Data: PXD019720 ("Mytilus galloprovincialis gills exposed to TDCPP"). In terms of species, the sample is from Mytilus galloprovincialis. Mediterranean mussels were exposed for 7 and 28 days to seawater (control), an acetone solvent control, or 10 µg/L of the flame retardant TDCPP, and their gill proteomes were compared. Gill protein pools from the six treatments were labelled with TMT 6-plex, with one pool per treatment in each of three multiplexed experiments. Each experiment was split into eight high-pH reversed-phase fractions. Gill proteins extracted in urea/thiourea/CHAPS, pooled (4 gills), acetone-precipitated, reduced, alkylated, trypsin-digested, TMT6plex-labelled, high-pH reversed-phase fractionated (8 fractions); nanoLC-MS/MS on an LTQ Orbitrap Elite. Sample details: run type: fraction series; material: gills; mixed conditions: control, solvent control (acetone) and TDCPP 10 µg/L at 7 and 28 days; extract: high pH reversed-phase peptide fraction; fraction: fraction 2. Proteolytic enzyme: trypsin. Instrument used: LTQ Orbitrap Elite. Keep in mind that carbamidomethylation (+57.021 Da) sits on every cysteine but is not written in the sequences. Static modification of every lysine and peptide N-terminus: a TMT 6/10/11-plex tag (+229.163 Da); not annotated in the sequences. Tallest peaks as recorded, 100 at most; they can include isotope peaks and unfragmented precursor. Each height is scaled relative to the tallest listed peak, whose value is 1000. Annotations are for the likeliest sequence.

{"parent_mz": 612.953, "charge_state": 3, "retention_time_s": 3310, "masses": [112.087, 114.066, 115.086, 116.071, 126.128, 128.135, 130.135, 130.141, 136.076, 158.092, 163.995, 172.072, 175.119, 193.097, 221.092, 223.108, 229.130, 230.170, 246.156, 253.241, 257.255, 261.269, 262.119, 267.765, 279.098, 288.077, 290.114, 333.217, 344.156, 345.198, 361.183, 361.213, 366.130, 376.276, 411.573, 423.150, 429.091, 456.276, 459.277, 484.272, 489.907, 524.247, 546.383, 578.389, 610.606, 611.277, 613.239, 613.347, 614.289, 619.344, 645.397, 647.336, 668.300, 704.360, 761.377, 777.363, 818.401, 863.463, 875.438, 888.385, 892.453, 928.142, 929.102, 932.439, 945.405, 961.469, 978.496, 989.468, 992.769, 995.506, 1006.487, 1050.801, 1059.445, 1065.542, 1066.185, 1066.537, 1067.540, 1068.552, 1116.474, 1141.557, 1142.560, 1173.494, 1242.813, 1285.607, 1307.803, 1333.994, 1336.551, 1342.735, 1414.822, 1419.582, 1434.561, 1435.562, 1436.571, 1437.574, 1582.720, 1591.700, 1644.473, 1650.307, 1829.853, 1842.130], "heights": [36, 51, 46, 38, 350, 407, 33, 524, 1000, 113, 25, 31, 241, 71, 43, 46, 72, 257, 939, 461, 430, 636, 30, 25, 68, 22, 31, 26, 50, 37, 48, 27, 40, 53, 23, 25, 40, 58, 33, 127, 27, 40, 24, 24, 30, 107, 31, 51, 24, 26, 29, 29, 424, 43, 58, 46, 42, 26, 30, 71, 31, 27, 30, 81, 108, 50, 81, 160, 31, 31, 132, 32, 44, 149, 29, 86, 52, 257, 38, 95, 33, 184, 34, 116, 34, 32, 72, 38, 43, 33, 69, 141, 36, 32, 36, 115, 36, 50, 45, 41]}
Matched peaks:
112.087: immonium R-NH3
126.128: tag reporter
128.135: tag reporter
130.135: tag reporter
130.141: tag reporter
136.076: immonium Y
158.092: y1-NH3
172.072: int GGG
175.119: y1
193.097: int YG-CO
221.092: int YG
229.130: y2-NH3
230.170: whole tag
246.156: y2
279.098: int YD
344.156: y3-NH3
345.198: b1
361.183: y3
366.130: int SYD
423.150: int GSYD
484.272: b2-NH3
524.247: y4
611.277: y5
647.336: b3-NH3
668.300: y6
704.360: b4-NH3
761.377: b5-NH3
818.401: b6-NH3
888.385: y8
892.453: b7
932.439: b8-NH3
945.405: y9
978.496: a9
989.468: b9-NH3
1006.487: b9
1059.445: y11
1116.474: y12
1173.494: y13
1336.551: y14
1591.700: b14
First choice: DRYGGGGGGYGSYDAR
How sure: high
Formula: C75[13C]4H114N23[15N]O27 | Bond coverage: 14 of 15 | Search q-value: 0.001 | Species: Mytilus galloprovincialis | Measured neutral mass: 1835.837 Da | Stretches of unproven order: none